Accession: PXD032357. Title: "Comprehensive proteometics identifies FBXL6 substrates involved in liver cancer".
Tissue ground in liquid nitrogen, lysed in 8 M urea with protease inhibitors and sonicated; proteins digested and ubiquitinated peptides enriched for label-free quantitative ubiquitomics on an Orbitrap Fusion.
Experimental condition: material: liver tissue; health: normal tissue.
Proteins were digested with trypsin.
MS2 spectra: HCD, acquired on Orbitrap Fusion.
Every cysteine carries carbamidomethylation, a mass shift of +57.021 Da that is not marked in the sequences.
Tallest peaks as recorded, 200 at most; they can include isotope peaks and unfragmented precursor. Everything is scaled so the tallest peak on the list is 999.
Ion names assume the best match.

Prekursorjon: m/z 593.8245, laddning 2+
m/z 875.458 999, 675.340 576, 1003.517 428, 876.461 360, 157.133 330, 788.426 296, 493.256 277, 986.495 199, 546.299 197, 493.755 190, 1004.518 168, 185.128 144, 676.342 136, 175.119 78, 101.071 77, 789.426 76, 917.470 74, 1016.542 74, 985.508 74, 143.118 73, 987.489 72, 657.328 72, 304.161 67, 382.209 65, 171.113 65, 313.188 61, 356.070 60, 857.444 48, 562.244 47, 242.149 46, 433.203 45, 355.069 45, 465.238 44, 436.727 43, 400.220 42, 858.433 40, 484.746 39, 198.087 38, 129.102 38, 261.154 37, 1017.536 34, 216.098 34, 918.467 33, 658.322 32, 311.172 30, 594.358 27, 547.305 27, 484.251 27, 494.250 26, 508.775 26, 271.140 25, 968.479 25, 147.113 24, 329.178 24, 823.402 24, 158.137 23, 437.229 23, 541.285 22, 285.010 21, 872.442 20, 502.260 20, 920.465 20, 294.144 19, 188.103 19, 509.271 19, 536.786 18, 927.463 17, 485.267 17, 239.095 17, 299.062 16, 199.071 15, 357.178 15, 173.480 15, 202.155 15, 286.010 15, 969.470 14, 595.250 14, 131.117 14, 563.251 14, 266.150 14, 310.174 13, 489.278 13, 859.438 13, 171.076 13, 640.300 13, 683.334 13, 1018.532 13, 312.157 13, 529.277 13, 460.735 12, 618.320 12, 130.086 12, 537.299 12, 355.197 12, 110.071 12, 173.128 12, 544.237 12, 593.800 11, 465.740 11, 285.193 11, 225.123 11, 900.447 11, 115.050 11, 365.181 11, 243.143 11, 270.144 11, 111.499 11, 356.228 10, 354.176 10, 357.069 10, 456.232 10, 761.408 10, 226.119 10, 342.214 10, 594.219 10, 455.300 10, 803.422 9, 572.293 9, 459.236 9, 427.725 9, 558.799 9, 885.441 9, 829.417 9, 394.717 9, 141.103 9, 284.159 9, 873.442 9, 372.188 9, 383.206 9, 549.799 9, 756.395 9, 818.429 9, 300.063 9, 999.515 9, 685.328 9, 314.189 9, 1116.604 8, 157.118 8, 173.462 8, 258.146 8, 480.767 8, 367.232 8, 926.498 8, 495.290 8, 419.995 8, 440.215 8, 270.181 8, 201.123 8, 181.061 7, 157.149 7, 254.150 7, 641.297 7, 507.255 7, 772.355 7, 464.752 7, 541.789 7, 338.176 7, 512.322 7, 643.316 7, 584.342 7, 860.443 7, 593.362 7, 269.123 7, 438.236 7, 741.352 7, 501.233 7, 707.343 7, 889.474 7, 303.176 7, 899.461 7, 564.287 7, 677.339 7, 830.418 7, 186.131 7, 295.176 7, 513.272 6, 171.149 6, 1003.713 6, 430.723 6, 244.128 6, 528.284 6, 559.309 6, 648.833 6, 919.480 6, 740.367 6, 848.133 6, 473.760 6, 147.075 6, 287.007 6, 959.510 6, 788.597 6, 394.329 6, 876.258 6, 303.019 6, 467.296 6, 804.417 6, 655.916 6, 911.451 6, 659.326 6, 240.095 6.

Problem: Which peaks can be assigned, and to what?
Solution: y1 +K 147.11; y2 +N 261.15; y4 +GD 433.20; y5 +E 562.24; y6 +L 675.34; y6^2+ 338.18; y7 +K[+114.0429] 917.47; y7^2+ 459.24; y8 +V 1016.54; y8^2+ 508.78; b2 +AV 171.11; b3 +V 270.18; b4 +K[+114.0429] 512.32; b8 926.50; y1-18 129.10; y1-17 130.09; y2-18 243.14; y2-17 244.13; y5-18 544.24; y6-18 657.33; y7-18 899.46; y7-17 900.45; y8-17 999.52; y9-17^2+ 549.80; b4-17 495.29; a2 143.12; y5 isotope 563.25; y6 isotope 676.34; y7 isotope 918.47

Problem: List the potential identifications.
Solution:
  AVVK[+114.0429]LEGDNK, probability 0.99